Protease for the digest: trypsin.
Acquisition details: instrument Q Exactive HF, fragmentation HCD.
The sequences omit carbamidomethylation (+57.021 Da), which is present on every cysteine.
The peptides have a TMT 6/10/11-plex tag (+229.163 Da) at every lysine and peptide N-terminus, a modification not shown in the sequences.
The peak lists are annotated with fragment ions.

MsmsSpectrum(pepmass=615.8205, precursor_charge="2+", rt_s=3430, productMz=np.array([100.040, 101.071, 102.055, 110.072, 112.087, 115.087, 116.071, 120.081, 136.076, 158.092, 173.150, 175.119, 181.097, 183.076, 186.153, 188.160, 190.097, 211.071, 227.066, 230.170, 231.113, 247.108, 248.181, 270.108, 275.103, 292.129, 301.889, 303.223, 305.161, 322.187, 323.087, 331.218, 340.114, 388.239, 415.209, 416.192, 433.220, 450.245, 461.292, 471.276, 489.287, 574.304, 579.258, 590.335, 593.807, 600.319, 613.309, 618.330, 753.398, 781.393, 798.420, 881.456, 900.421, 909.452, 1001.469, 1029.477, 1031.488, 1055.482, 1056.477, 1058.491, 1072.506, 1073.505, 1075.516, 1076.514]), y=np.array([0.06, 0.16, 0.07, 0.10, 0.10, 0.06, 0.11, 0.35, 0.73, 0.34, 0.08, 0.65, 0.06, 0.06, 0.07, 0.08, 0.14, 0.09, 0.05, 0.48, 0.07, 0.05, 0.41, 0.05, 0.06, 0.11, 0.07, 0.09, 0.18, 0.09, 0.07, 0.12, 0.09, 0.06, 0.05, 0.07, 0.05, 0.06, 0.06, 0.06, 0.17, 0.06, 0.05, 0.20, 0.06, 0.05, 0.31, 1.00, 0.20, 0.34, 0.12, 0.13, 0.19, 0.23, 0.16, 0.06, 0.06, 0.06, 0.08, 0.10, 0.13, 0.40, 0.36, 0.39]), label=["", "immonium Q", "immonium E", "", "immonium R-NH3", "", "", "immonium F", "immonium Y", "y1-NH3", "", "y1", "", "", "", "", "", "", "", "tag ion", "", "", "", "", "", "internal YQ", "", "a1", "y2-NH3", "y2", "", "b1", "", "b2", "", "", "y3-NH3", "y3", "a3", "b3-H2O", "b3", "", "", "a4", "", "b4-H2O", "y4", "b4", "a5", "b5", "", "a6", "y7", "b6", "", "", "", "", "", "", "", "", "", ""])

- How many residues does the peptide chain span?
  The peptide is 8 residues long.

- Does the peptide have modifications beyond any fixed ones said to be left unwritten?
  No, none to report.

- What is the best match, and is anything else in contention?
  TGTEYQFR
Confidence in the match: firm, 99%
Other candidates: -

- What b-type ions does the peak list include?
  b1, b2, b3, b4, b5 and b6.